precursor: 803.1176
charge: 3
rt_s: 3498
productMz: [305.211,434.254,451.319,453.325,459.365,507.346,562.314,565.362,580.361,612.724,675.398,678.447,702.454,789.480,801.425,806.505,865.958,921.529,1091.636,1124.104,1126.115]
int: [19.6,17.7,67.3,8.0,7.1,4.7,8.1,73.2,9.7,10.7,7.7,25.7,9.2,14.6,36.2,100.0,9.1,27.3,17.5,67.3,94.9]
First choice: [+304.2071]-EQLNRIEEGLDQINK[+304.2071], 99%
Modifications: a TMTpro tag on the N-terminus and a TMTpro tag on K15 | Formula: C91[13C]14H177N25[15N]4O34 | Explained intensity: 65% | Backbone bonds with an ion: 9 of 14 | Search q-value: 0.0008 | From protein: Synaptosomal-associated protein 23 (SNAP23, O00161) | Position in protein: 50-64 | Organism: Homo sapiens
Assigned peaks:
305.211,whole tag
434.254,b1
451.319,y1
562.314,b2
565.362,y2
675.398,b3
678.447,y3
789.480,y4-NH3
801.425,b11 2+
806.505,y4
921.529,y5
1091.636,y7

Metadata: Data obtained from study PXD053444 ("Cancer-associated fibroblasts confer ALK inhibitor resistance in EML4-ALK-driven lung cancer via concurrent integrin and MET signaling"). This one is from Homo sapiens. The sample: run type: fraction series; extract: whole proteome (no phospho-enrichment); tmt channels: vehicle (DMSO) or ALK inhibitor (AL1), monoculture or coculture with fibroblasts, 4 replicates each; fraction: 11. The digesting enzyme was trypsin. Mass spectrometer: Q Exactive.